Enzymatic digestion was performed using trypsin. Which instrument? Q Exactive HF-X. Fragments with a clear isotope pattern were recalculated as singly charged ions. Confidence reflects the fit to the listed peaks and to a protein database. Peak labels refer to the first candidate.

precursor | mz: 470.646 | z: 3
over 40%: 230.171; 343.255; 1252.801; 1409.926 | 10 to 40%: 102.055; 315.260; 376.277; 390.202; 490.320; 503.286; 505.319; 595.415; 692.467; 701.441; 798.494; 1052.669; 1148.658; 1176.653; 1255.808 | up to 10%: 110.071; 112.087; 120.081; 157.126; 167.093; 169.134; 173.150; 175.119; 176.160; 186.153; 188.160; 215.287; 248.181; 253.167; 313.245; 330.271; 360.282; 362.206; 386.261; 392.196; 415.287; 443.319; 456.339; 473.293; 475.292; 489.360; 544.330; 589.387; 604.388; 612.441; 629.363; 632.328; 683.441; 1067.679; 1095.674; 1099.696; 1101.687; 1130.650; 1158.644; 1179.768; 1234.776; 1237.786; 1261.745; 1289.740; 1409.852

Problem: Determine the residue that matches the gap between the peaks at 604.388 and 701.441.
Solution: The gap comes to 97.053. The residue that fits is proline (P), residue mass 97.053.

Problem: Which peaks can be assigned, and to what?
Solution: y1 +K[TMT6plex] at 376.277, y2 +E at 505.319, y2 2+ at 253.167, y3 +V at 604.388, y4 +P at 701.441, y5 +P at 798.494, y7 +LR at 1067.679, b1 +[TMT6plex]-I at 343.255, b2 +L at 456.339, b3 +R at 612.441, b3-NH3 at 595.415, b4-NH3 at 692.467, a1 at 315.260, parent at 1409.926, immonium E at 102.055, immonium R-NH3 at 112.087, whole tag at 230.171

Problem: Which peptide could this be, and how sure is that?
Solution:
#1 [TMT6plex]-ILRPPVEK[TMT6plex]	99%

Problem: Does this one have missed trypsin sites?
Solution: Missed sites: 0.